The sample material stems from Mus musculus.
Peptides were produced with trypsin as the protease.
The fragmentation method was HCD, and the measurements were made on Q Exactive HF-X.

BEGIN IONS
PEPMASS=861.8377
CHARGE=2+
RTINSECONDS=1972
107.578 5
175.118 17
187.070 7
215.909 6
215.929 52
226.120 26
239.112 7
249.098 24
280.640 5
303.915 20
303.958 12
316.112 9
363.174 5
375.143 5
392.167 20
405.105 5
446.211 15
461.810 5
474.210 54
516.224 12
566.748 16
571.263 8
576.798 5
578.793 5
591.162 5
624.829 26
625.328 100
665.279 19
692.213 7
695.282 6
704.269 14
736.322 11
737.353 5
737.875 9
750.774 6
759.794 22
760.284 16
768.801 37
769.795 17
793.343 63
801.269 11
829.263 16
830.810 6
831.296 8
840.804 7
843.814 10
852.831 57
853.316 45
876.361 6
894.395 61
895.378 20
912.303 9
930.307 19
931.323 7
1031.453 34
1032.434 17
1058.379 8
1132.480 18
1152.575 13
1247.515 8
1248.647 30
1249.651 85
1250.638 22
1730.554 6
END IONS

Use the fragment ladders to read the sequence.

Given a precursor m/z of 861.8377 and a charge of 2+, the neutral mass equals 1721.661 Da.

y ladder, read from the C-terminal end, beginning with water plus a proton (19.018):
y1 175.118: +156.100 = R
y3 392.167: +217.049 = maybe C(+57.02) + G; order not shown
y5 665.279: +273.112 = maybe C(+57.02) + L/I, or S + W; order not shown
y6 736.322: +71.043 = A
y7 793.343: +57.021 = G
y8 894.395: +101.052 = T
y9 1031.453: +137.058 = H
y11 1247.515: +216.062 = maybe D + T, or E + S; order not shown
Remainder from the last y ion to MH+: 475.15 = a stretch that the mass alone does not identify

Here is the b series, read from the N-terminus and starting from a proton (1.007):
b? 187.070: +186.063 = maybe W, or A + D, or E + G; order not shown
b? 316.112: +129.042 = E
b? 591.162: +275.050 = maybe C(+57.02) + D; order not shown
b? 692.213: +101.051 = T
b? 829.263: +137.050 = H
b? 930.307: +101.044 = T
b? 1058.379: +128.072 = maybe Q, or A + G; order not shown

Given the precursor mass, the b ion at 316.112 and the y ion at 1247.515 break bonds that are 160.05 apart: C(+57.02)
Given the precursor mass, the b ion at 591.162 and the y ion at 1247.515 break bonds that are 115.00 apart: D

Result: <186.063>EC(+57.02)DTHTGA<273.112><217.049>R, incomplete where a mass is shown.

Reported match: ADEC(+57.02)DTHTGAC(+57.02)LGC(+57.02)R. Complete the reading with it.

186.063 = AD (calculated 186.064)
273.112 = C(+57.02)L (calculated 273.115)
217.049 = GC(+57.02) (calculated 217.052)
Peptide mass: 1721.656 Da (calculated).

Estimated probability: 0.99
Explained peaks: 175.118: y1 +R | 392.167: y3 +GC(+57.02) | 665.279: y5 +C(+57.02)L | 736.322: y6 +A | 793.343: y7 +G | 894.395: y8 +T | 1031.453: y9 +H | 516.224: y9++ | 1132.480: y10 +T | 566.748: y10++ | 1247.515: y11 +D | 704.269: y12++ +C(+57.02) | 768.801: y13++ +E | 187.070: b2 +AD | 316.112: b3 +E | 591.162: b5 +C(+57.02)D | 692.213: b6 +T | 829.263: b7 +H | 930.307: b8 +T | 1058.379: b10 +GA | 375.143: y3-NH3 | 876.361: y8-H2O | 695.282: y12-H2O++ | 759.794: y13-H2O++ | 760.284: y13-NH3++ | 912.303: b8-H2O | 852.831: precursor-H2O++ | 853.316: precursor-NH3++ | 239.112: internal TH | 405.105: internal DEC(+57.02)